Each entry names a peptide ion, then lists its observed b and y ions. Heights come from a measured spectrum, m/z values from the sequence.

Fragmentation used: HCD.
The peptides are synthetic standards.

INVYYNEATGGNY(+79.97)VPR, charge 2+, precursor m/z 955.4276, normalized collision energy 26
175.12|70 y1
228.13|899 b2
272.17|749 y2
327.20|809 b3
371.24|170 y3
490.27|250 b4
614.27|100 y4
629.27|30 y11^2+
653.33|190 b5
710.80|80 y12^2+
728.31|100 y5
767.37|100 b6
785.33|280 y6
792.33|200 y13^2+
841.86|120 y14^2+
842.36|999 y7
896.41|170 b7
898.89|50 y15^2+
943.40|929 y8
967.45|120 b8
1014.44|819 y9
1068.50|70 b9
1143.48|320 y10
1182.54|10 b11
1257.53|809 y11
1420.59|749 y12
1539.62|30 b13
1583.65|390 y13
1638.68|50 b14
1682.72|60 y14

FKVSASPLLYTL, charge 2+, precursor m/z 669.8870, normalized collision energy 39
132.10|290 y1
233.15|999 y2
276.17|260 b2
359.20|110 b7^2+
375.24|130 b3
396.21|40 y3
415.74|10 b8^2+
462.27|40 b4
533.31|50 b5
620.34|150 b6
717.39|20 b7
830.48|200 b8
943.56|120 b9
1106.62|10 b10

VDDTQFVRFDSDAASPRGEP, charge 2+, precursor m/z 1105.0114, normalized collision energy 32
116.07|30 y1
330.13|30 b3
555.29|120 y5
559.24|50 b5
642.32|80 y6
706.30|30 b6
713.36|30 y7
784.39|599 y8
825.90|40 y15^2+
889.93|30 y16^2+
940.45|999 y17^2+
954.45|150 b17^2+
961.47|40 b8
982.96|50 b18^2+
986.45|370 y10
997.96|779 y18^2+
1047.48|470 b19^2+
1101.48|70 y11
1108.54|30 b9
1223.57|260 b10
1248.55|130 y12
1425.63|320 b12
1567.70|30 b14
1654.73|50 b15

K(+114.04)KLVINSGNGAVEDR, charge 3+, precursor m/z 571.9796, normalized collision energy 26
175.12|100 y1
259.63|40 y4^2+
290.15|160 y2
292.20|70 b4^2+
348.74|110 b5^2+
371.24|50 b2
380.68|90 y7^2+
405.76|200 b6^2+
419.19|549 y3
449.28|270 b7^2+
452.71|70 y9^2+
477.79|150 b8^2+
484.32|100 b3
509.73|130 y10^2+
518.26|999 y4
534.81|150 b9^2+
563.32|260 b10^2+
583.39|699 b4
589.29|390 y5
598.84|120 b11^2+
646.32|929 y6
696.48|669 b5
760.36|589 y7
810.52|290 b6
817.38|500 y8
897.55|170 b7
904.41|430 y9
954.57|190 b8
1018.45|230 y10

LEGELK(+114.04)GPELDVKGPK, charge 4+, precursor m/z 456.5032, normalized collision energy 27
147.11|70 y1
243.13|380 b2
244.17|50 y2
264.68|330 y5^2+
300.16|110 b3
301.19|200 y3
322.19|40 y6^2+
328.19|40 y9^3+
378.73|100 y7^2+
427.91|80 y11^3+
429.20|110 b4
429.28|120 y4
443.26|40 y8^2+
465.60|120 y12^3+
491.78|380 y9^2+
508.62|120 y13^3+
520.29|999 y10^2+
527.28|70 b14^3+
527.63|230 y14^3+
542.28|150 b5
570.64|50 y15^3+
641.36|290 y11^2+
643.38|280 y6
697.90|190 y12^2+
756.46|190 y7
784.42|40 b6
885.50|130 y8
982.56|40 y9
1039.58|90 y10

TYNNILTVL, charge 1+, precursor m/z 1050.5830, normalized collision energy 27
493.20|400 b4
606.29|999 b5
719.37|350 b6
820.42|250 b7
919.49|300 b8

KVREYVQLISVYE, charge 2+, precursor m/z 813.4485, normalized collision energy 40
148.06|330 y1
311.12|999 y2
384.27|100 b3
388.23|140 b6^2+
452.26|539 b7^2+
508.80|430 b8^2+
513.31|70 b4
565.34|50 b9^2+
608.86|40 b10^2+
676.38|200 b5
775.45|280 b6
903.50|679 b7
1016.59|390 b8
1129.67|100 b9
1216.70|80 b10
1315.77|30 b11

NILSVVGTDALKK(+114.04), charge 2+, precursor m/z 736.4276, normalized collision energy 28
228.13|999 b2
261.16|220 y1
341.22|529 b3
389.25|300 y2
428.25|220 b4
473.27|10 y8^2+
502.33|90 y3
527.32|100 b5
573.37|130 y4
606.35|110 b12^2+
622.86|50 y11^2+
626.39|120 b6
683.41|20 b7
688.40|100 y5
789.45|170 y6
846.47|859 y7
945.54|649 y8
970.52|20 b10
1044.60|170 y9
1131.64|310 y10
1244.72|120 y11

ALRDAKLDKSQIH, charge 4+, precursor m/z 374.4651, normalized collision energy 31
156.08|809 y1
185.13|40 b2
228.63|10 b4^2+
242.63|20 y4^2+
269.16|160 y2
306.68|120 y5^2+
323.52|40 y8^3+
328.20|20 b6^2+
341.23|90 b3
347.20|310 y9^3+
364.19|180 y6^2+
384.74|30 b7^2+
397.22|40 y3
420.73|370 y7^2+
437.58|50 y11^3+
442.25|60 b8^2+
456.26|999 b4
475.27|110 y12^3+
484.25|250 y4
484.78|100 y8^2+
506.30|40 b9^2+
520.30|20 y9^2+
527.29|130 b5
612.35|100 y5
613.85|20 b11^2+
655.39|60 b6
727.37|120 y6
840.46|20 y7
883.50|20 b8